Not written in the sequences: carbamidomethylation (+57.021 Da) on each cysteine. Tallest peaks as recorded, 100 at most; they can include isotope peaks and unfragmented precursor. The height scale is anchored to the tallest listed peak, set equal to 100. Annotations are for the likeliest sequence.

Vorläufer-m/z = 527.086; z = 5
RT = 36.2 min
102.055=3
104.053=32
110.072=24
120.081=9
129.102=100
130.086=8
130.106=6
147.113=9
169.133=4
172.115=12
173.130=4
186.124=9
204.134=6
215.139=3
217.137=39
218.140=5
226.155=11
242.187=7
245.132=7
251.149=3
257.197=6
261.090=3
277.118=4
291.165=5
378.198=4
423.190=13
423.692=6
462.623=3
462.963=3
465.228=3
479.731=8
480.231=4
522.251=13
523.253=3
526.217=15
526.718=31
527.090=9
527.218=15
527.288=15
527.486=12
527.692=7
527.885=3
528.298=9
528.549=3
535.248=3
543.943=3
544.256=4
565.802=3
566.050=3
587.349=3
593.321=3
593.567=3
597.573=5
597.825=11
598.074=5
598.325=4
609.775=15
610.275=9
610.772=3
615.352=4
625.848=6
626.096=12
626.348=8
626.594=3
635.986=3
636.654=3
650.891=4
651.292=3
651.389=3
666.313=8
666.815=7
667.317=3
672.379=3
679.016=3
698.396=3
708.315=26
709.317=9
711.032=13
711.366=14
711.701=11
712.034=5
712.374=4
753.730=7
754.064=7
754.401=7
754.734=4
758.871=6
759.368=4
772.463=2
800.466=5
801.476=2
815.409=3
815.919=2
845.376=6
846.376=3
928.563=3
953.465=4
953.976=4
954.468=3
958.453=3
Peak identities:
- y1, 147.113
- y2, 204.134
- y3, 291.165
- y4, 378.198
- y5, 465.228
- y6, 522.251
- y7, 651.292
- y8, 708.315
- y9, 845.376
- y9^2, 423.190
- y10, 958.453
- y10^2, 479.731
- y11^2, 544.256
- y12^2, 609.775
- y13^2, 666.313
- y15^2, 758.871
- y16^2, 815.409
- y16^3, 543.943
- y18^2, 953.465
- y18^3, 635.986
- y20^3, 711.032
- y21^3, 753.730
- b2, 245.132
- b11^2, 650.891
- y1-H2O, 129.102
- y1-NH3, 130.086
- y2-H2O, 186.124
- y11-H2O^2, 535.248
- a2, 217.137
- internal KP, 226.155
- internal LK, 242.187
- internal LH, 251.149
- internal KK, 257.197
- internal ME, 261.090
- internal FE, 277.118
- internal PKFEL, 615.352
- immonium E, 102.055
- immonium M, 104.053
- immonium H, 110.072
- immonium F, 120.081
- y1-H2O iso1, 130.106
- a2 iso1, 218.140
- y9^2 iso1, 423.692
- y10^2 iso1, 480.231
- y6 iso1, 523.253
- y12^2 iso1, 610.275
- y12^2 iso2, 610.772
- b11^2 iso1, 651.389
- y13^2 iso1, 666.815
- y13^2 iso2, 667.317
- y8 iso1, 709.317
- y20^3 iso1, 711.366
- y20^3 iso2, 711.701
- y20^3 iso3, 712.034
- y21^3 iso1, 754.064
- y21^3 iso2, 754.401
- y21^3 iso3, 754.734
- y15^2 iso1, 759.368
- y9 iso1, 846.376
Best match: MLKKPKFELGKLMELHGEGSSSGK
Posterior probability: 99%
Residues the ladder does not order: M1-L2, P5-K6, F7-E8, G10-K11

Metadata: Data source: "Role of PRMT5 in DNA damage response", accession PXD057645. The sample was prepared from Homo sapiens. Peptides were generated by digestion with trypsin. The measurements used Orbitrap Exploris 240 as the mass spectrometer and HCD for fragmentation.